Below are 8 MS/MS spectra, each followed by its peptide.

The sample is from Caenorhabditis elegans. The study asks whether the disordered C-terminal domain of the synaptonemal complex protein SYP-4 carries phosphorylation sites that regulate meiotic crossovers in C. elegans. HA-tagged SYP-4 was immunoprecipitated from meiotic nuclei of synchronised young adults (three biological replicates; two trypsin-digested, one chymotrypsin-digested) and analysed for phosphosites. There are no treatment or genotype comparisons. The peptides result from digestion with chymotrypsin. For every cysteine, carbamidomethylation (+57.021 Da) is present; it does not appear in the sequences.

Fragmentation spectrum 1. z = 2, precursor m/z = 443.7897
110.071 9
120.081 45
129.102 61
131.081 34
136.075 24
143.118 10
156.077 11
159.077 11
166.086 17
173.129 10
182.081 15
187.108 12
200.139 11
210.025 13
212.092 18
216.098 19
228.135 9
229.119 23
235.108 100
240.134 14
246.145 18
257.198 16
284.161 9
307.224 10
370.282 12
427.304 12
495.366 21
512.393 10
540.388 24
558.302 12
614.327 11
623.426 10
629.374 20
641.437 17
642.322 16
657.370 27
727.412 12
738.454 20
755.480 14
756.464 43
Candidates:
  KKLGITNL - 99%
Monoisotopic mass: 885.5648 Da
What each peak is:
110.071 9 ?
120.081 45 ?
129.102 61 ?
131.081 34 ?
136.075 24 ?
143.118 10 ?
156.077 11 ?
159.077 11 ?
166.086 17 ?
173.129 10 ?
182.081 15 ?
187.108 12 ?
200.139 11 ?
210.025 13 ?
212.092 18 ?
216.098 19 ?
228.135 9 y2-H2O
229.119 23 y2-NH3
235.108 100 ?
240.134 14 ?
246.145 18 y2
257.198 16 b2
284.161 9 ?
307.224 10 ?
370.282 12 b3
427.304 12 b4
495.366 21 ?
512.393 10 a5
540.388 24 b5
558.302 12 ?
614.327 11 ?
623.426 10 b6-H2O
629.374 20 ?
641.437 17 b6
642.322 16 ?
657.370 27 ?
727.412 12 ?
738.454 20 b7-NH3
755.480 14 b7
756.464 43 ?

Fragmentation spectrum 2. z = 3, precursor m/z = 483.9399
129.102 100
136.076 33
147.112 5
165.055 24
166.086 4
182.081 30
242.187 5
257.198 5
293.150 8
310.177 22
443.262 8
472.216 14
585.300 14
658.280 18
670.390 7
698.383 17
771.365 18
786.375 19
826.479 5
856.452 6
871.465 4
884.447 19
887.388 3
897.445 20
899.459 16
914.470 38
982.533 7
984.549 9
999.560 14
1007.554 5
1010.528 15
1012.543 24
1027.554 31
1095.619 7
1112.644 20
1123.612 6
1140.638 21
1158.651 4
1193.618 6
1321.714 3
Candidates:
  KKADERADLIKY - 99%
Monoisotopic mass: 1448.7987 Da
What each peak is:
129.102 100 b2(2+)
136.076 33 Imm-Y
147.112 5 ?
165.055 24 ?
166.086 4 ?
182.081 30 y1
242.187 5 int IK
257.198 5 b2
293.150 8 y2-NH3
310.177 22 y2
443.262 8 b4
472.216 14 int ADER
585.300 14 ?
658.280 18 ?
670.390 7 ?
698.383 17 ?
771.365 18 ?
786.375 19 ?
826.479 5 ?
856.452 6 ?
871.465 4 ?
884.447 19 ?
887.388 3 ?
897.445 20 b8-NH3
899.459 16 ?
914.470 38 b8
982.533 7 ?
984.549 9 ?
999.560 14 a9
1007.554 5 y8
1010.528 15 b9-NH3
1012.543 24 ?
1027.554 31 b9
1095.619 7 ?
1112.644 20 a10
1123.612 6 b10-NH3
1140.638 21 b10
1158.651 4 ?
1193.618 6 y10
1321.714 3 y11

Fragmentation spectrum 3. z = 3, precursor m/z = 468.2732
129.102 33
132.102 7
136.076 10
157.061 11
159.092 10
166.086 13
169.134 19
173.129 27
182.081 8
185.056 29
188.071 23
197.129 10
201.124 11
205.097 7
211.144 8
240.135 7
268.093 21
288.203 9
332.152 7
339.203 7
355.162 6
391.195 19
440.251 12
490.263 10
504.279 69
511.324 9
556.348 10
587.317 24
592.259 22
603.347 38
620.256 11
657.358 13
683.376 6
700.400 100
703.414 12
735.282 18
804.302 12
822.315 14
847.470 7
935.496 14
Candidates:
  VKTVQFPVSERL - 99%
Monoisotopic mass: 1401.7980 Da
What each peak is:
129.102 33 ?
132.102 7 y1
136.076 10 ?
157.061 11 ?
159.092 10 ?
166.086 13 ?
169.134 19 ?
173.129 27 ?
182.081 8 ?
185.056 29 ?
188.071 23 ?
197.129 10 ?
201.124 11 ?
205.097 7 ?
211.144 8 b2-NH3
240.135 7 ?
268.093 21 ?
288.203 9 y2
332.152 7 ?
339.203 7 ?
355.162 6 ?
391.195 19 ?
440.251 12 ?
490.263 10 ?
504.279 69 y4
511.324 9 ?
556.348 10 b5
587.317 24 ?
592.259 22 ?
603.347 38 y5
620.256 11 ?
657.358 13 ?
683.376 6 y6-NH3
700.400 100 y6
703.414 12 b6
735.282 18 ?
804.302 12 ?
822.315 14 ?
847.470 7 y7
935.496 14 ?

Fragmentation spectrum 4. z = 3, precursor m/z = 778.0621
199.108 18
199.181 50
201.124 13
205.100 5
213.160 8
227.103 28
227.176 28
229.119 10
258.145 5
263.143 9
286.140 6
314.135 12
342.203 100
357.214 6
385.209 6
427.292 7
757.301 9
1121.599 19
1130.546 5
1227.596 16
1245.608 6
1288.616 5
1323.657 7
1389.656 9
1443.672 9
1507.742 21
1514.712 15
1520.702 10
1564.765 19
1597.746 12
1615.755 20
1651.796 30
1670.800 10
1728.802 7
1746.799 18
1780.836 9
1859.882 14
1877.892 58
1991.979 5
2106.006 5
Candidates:
  ILDLPESGPSSDSRVKSEATML - 90%
Monoisotopic mass: 2331.1628 Da
What each peak is:
199.108 18 int PE-CO
199.181 50 a2
201.124 13 int LD-CO
205.100 5 ?
213.160 8 ?
227.103 28 int PE
227.176 28 b2
229.119 10 int LD
258.145 5 ?
263.143 9 y2
286.140 6 ?
314.135 12 int PES
342.203 100 b3
357.214 6 ?
385.209 6 ?
427.292 7 ?
757.301 9 ?
1121.599 19 y10
1130.546 5 ?
1227.596 16 ?
1245.608 6 ?
1288.616 5 ?
1323.657 7 y12
1389.656 9 ?
1443.672 9 ?
1507.742 21 y14
1514.712 15 ?
1520.702 10 ?
1564.765 19 y15
1597.746 12 ?
1615.755 20 ?
1651.796 30 y16
1670.800 10 ?
1728.802 7 ?
1746.799 18 ?
1780.836 9 y17
1859.882 14 y18-H2O
1877.892 58 y18
1991.979 5 ?
2106.006 5 y20

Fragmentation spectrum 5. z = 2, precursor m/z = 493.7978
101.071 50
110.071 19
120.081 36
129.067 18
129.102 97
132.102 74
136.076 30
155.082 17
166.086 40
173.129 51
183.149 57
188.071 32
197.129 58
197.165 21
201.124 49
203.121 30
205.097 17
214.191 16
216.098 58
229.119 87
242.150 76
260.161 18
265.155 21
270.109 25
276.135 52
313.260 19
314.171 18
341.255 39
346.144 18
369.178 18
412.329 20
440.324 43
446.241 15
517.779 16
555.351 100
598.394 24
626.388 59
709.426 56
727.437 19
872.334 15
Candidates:
  KIVVDATQL - 99%
Monoisotopic mass: 985.5808 Da
What each peak is:
101.071 50 Imm-Q
110.071 19 ?
120.081 36 ?
129.067 18 ?
129.102 97 ?
132.102 74 y1
136.076 30 ?
155.082 17 ?
166.086 40 ?
173.129 51 ?
183.149 57 ?
188.071 32 ?
197.129 58 ?
197.165 21 ?
201.124 49 ?
203.121 30 ?
205.097 17 ?
214.191 16 a2
216.098 58 ?
229.119 87 ?
242.150 76 y2-H2O
260.161 18 y2
265.155 21 ?
270.109 25 ?
276.135 52 ?
313.260 19 a3
314.171 18 int VVD
341.255 39 b3
346.144 18 ?
369.178 18 ?
412.329 20 a4
440.324 43 b4
446.241 15 ?
517.779 16 ?
555.351 100 b5
598.394 24 a6
626.388 59 b6
709.426 56 b7-H2O
727.437 19 b7
872.334 15 ?

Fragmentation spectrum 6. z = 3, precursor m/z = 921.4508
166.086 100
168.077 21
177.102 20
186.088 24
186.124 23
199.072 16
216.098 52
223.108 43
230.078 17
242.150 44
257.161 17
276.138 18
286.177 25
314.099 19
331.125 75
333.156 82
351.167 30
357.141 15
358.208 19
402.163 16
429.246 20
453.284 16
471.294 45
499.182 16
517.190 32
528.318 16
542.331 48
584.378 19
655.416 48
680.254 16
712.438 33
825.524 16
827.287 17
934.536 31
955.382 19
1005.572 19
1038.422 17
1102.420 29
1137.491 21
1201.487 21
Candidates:
  TNDADYM(+15.99)KM(+15.99)VGLDTGLAGKTAIIQGF - 99%
Monoisotopic mass: 2761.3303 Da
What each peak is:
166.086 100 y1
168.077 21 ?
177.102 20 ?
186.088 24 int QG
186.124 23 int GK
199.072 16 b2-NH3
216.098 52 b2
223.108 43 y2
230.078 17 int ND
242.150 44 int IQ
257.161 17 int AGK
276.138 18 int M(+15.99)K
286.177 25 int TAI
314.099 19 b3-NH3
331.125 75 b3
333.156 82 y3-H2O
351.167 30 y3
357.141 15 ?
358.208 19 int AGKT
402.163 16 b4
429.246 20 ?
453.284 16 ?
471.294 45 ?
499.182 16 b5-H2O
517.190 32 b5
528.318 16 ?
542.331 48 ?
584.378 19 ?
655.416 48 ?
680.254 16 b6
712.438 33 ?
825.524 16 ?
827.287 17 b7
934.536 31 y9
955.382 19 b8
1005.572 19 y10
1038.422 17 b9-CH4SO
1102.420 29 b9
1137.491 21 b10-CH4SO
1201.487 21 b10

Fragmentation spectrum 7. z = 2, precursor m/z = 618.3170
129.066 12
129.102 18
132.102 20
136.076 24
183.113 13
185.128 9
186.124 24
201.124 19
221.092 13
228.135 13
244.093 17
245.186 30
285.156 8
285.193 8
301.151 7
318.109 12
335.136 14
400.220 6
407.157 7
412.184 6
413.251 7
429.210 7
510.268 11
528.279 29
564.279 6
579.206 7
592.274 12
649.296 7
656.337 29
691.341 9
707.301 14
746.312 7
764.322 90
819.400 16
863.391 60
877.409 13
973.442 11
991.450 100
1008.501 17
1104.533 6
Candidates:
  GAVGKDQYGDLL - 99%
Monoisotopic mass: 1234.6194 Da
What each peak is:
129.066 12 b2
129.102 18 ?
132.102 20 y1
136.076 24 Imm-Y
183.113 13 ?
185.128 9 ?
186.124 24 int GK
201.124 19 ?
221.092 13 int YG
228.135 13 b3
244.093 17 int DQ
245.186 30 y2
285.156 8 b4
285.193 8 int VGK
301.151 7 int GKD
318.109 12 ?
335.136 14 ?
400.220 6 int VGKD
407.157 7 int DQY
412.184 6 ?
413.251 7 b5
429.210 7 int GKDQ
510.268 11 b6-H2O
528.279 29 b6
564.279 6 ?
579.206 7 ?
592.274 12 ?
649.296 7 ?
656.337 29 b7
691.341 9 ?
707.301 14 ?
746.312 7 ?
764.322 90 ?
819.400 16 b8
863.391 60 ?
877.409 13 ?
973.442 11 b10-H2O
991.450 100 b10
1008.501 17 y9
1104.533 6 b11

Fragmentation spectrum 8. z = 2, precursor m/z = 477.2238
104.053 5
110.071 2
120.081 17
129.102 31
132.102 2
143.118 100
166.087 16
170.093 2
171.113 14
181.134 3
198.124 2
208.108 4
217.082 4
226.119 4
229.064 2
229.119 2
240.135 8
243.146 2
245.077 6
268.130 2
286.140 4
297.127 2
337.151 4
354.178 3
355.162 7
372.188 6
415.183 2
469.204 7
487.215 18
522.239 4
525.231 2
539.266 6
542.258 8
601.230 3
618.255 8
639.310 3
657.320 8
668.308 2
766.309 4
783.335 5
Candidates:
  GIDEKNMF - 99%
Monoisotopic mass: 952.4324 Da
What each peak is:
104.053 5 Imm-M
110.071 2 ?
120.081 17 Imm-F
129.102 31 ?
132.102 2 ?
143.118 100 a2
166.087 16 y1
170.093 2 ?
171.113 14 b2
181.134 3 ?
198.124 2 ?
208.108 4 ?
217.082 4 int DE-CO
226.119 4 ?
229.064 2 ?
229.119 2 int ID
240.135 8 ?
243.146 2 int KN
245.077 6 int DE
268.130 2 b3-H2O
286.140 4 b3
297.127 2 y2
337.151 4 ?
354.178 3 int EKN-H2O
355.162 7 ?
372.188 6 int EKN
415.183 2 b4
469.204 7 ?
487.215 18 int DEKN
522.239 4 y4-NH3
525.231 2 ?
539.266 6 y4
542.258 8 ?
601.230 3 ?
618.255 8 ?
639.310 3 b6-H2O
657.320 8 b6
668.308 2 y5
766.309 4 y6-NH3
783.335 5 y6